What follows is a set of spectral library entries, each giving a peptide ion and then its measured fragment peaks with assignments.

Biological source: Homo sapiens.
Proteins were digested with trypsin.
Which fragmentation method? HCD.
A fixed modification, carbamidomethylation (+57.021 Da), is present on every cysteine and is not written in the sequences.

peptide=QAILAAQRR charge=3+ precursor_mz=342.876
101.071  9% a1, 110.071  5%, 112.087  11% imm R-17, 115.086  5%, 136.075  7%, 137.103  3%
137.116  5%, 147.113  4%, 154.097  30%, 155.081  19%, 155.127  5%, 157.133  17% internal-AI-28
172.107  5% a2, 175.118  34% y1, 182.092  24% b2-18, 183.076  5% b2-17, 185.127  14% internal-AI, 199.021  6%
199.180  13% internal-IL-28, 200.102  4% b2, 227.174  5% internal-IL, 265.660  10% y4(2+), 268.165  4%, 290.106  4%
290.136  4%, 292.668  6% y5-17(2+), 294.173  13%, 296.159  4% b3-17, 297.209  3%, 298.210  25% internal-AIL
301.179  56% y5(2+), 314.192  3% y2-17, 334.159  5%, 336.872  45% precursor-18(3+), 349.207  5% y6-17(2+), 357.721  100% y6(2+)
408.258  10% b4-18, 413.236  5%, 414.263  44% y7(2+), 425.224  5%, 427.239  4% internal-AAQR, 442.251  11% y3-17
445.250  6%, 449.781  14% y8(2+), 459.276  3% y3, 470.160  5%, 479.296  6% b5-18, 484.274  10%
505.296  6%, 513.287  24% y4-17, 530.314  6% y4, 540.325  5%, 541.234  8%, 541.317  5%
558.335  9%, 559.330  4%, 569.228  9%, 584.324  29% y5-17, 587.341  7%, 601.351  9% y5
668.298  6%, 671.421  4%, 697.409  11% y6-17, 714.434  4% y6
Match confidence: confident

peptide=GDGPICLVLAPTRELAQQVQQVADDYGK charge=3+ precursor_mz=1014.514
101.071  18% imm Q, 110.071  31%, 120.081  28%, 129.102  26% y1-18, 130.086  13% y1-17, 136.075  18% imm Y
147.112  26% y1, 155.081  22% internal-GP, 183.149  40% internal-PI-28, 186.123  14% y2-18, 204.134  46% y2, 211.143  13% internal-PI
213.159  14% internal-LV, 228.133  14% internal-QV, 240.170  17%, 246.126  16% internal-IC-28, 253.092  13%, 268.165  17% internal-GPI
274.121  26% internal-IC, 281.123  16%, 309.118  14% b4-18, 317.217  14%, 327.129  27% b4, 339.165  13%
341.217  23%, 356.191  27% internal-QQV, 367.196  100% y3, 371.171  16% internal-PIC, 373.189  25% internal-CLV, 394.207  38%
412.218  34% a5, 422.202  19% b5-18, 440.212  32% b5, 482.223  58% y4, 484.254  16% internal-PICL, 541.278  14%
597.250  42% y5, 600.244  14% b6, 600.369  47%, 640.344  17%, 668.287  78% y6, 668.369  14% internal-PTRELA
713.326  18% b7, 767.354  40% y7, 785.451  28%, 812.395  16% b8, 856.488  28%, 878.388  16% y8-17
895.411  18% y8, 925.482  13% b9, 955.554  14%, 956.557  17%, 1006.444  27% y9-17, 1023.511  67% y18(2+)
1026.592  16%, 1027.594  18%, 1059.031  51% y19(2+), 1097.629  13%, 1098.637  16%, 1115.573  61% y20(2+)
1122.538  21% y10, 1165.106  48% y21(2+), 1221.649  29% y22(2+), 1301.665  27% y23(2+)
Match confidence: confident